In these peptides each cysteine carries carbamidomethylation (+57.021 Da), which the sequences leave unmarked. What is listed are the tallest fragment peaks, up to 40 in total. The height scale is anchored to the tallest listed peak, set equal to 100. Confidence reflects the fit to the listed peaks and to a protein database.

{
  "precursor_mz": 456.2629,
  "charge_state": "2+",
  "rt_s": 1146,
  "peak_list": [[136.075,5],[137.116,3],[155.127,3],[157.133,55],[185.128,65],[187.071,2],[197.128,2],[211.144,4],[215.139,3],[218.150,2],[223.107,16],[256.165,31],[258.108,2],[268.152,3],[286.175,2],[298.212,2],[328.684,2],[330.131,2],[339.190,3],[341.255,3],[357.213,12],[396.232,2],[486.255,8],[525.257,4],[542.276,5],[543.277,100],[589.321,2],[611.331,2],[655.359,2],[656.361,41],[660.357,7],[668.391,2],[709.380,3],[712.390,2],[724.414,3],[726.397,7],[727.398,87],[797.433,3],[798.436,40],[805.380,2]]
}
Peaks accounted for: a(2)+ 157.133 | b(2)+ 185.128 | int(GE) 187.071 | b(3)+ 256.165 | int(GEA) 258.108 | y(2)+ 286.175 | y(6)++ 328.684 | y(3)+ 357.213 | y(4)+ 486.255 | y(5)+ 543.277 | y(6)+ 656.361 | b(8)+ 727.398 | y(8)+ 798.436
Assignment: LAAIGEATR[Label:13C(6)15N(4)]
ID confidence: 99%
Alternatives: -
Modified residues: a heavy SILAC label on R9 | Elemental formula: C32[13C]6H68N8[15N]4O13 | Matched intensity: 82% | Source protein: Plectin (PLEC, Q15149) | Location: 1976-1984 | Protein's organism: Homo sapiens | Measured neutral mass: 910.511 Da

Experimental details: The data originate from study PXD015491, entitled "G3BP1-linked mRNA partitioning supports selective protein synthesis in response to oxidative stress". Species sampled: Homo sapiens. Protease: trypsin. Instrument: Orbitrap Fusion Lumos, HCD.